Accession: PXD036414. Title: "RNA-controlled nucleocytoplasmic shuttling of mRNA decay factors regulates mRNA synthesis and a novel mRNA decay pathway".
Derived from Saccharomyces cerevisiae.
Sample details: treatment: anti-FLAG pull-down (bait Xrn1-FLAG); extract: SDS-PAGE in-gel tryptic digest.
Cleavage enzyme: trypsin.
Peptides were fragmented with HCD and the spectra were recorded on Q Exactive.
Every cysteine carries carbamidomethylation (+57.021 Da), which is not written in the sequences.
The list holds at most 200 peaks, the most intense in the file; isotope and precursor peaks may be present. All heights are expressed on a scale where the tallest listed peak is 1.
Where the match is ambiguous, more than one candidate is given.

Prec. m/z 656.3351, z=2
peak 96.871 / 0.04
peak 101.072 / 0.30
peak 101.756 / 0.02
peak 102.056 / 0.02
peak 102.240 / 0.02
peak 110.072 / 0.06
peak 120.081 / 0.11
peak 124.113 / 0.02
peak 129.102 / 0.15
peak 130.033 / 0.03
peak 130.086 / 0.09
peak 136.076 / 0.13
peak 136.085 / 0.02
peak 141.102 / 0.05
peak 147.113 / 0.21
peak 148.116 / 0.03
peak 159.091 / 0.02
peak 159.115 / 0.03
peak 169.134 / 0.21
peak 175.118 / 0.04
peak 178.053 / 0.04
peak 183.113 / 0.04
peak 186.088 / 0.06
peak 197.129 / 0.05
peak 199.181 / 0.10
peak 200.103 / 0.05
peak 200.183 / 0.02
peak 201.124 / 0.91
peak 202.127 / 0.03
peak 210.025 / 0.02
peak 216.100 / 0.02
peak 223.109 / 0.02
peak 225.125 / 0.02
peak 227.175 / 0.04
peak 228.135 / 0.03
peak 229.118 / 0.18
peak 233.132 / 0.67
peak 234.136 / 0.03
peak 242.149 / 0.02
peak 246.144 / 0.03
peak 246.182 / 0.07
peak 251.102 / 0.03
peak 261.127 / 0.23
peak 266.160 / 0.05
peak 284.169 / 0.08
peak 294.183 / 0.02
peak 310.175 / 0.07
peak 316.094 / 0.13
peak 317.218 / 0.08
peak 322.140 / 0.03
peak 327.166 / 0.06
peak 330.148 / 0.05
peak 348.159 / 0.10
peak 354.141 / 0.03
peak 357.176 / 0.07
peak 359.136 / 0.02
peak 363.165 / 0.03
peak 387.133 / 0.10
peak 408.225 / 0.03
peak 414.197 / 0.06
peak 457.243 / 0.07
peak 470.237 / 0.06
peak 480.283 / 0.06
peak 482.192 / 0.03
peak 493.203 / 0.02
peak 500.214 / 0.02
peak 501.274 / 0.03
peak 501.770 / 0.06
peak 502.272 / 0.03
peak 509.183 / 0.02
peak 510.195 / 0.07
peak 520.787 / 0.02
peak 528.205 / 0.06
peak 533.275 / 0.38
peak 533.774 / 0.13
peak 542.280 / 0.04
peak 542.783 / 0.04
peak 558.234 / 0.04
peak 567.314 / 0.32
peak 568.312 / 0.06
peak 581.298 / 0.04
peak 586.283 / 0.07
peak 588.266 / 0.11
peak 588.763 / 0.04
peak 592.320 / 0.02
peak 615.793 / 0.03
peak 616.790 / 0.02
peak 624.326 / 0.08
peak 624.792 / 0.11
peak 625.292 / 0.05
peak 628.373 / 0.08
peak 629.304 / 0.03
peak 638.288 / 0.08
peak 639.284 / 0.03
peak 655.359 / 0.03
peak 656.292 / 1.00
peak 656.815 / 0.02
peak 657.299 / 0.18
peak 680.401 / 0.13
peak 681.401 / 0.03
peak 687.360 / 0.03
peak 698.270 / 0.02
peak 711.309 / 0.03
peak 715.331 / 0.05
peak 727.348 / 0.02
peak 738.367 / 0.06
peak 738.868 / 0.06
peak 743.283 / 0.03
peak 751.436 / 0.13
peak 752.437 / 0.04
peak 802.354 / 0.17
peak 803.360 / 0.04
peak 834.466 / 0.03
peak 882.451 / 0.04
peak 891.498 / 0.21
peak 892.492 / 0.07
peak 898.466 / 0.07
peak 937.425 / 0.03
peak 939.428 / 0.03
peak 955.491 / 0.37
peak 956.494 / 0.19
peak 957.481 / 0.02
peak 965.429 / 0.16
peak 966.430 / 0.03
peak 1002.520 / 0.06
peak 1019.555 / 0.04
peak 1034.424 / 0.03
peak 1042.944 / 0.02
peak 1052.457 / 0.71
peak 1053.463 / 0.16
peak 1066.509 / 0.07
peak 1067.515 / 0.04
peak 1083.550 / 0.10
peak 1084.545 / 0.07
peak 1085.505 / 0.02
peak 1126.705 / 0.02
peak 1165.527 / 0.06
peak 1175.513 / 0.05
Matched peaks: 201.124 a2 | 533.275 y10-H2O 2+ | 955.491 y9 | 567.314 y5 | 101.072 imm Q | 891.498 y9-CH4SO | 147.113 y1 | 956.494 y9 13C | 229.118 b2 | 129.102 y1-H2O | 751.436 y7 | 533.774 y10-H2O 2+ 13C | 136.076 imm Y | 680.401 y6 | 1083.550 y10 | 130.086 y1-NH3 | 317.218 y3 | 357.176 b3 | 898.466 y8 | 246.182 y2 | 1084.545 y10 13C | 480.283 y4 | 414.197 b4 | 568.312 y5 13C | 752.437 y7 13C | 1019.555 y10-CH4SO | 542.280 y10 2+ | 542.783 y10 2+ 13C | 322.140 int SYA | 834.466 y8-CH4SO | 202.127 a2 13C | 681.401 y6 13C | 148.116 y1 13C | 727.348 b7-H2O
Possible peptides:
1) DIQGM(ox)AISYAVK: confident
PTMs: oxidation on M5
Precursor mass error: +1.2 ppm
Backbone bonds with an ion: 10 of 11
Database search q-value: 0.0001
Order not shown by the fragments: D1-I2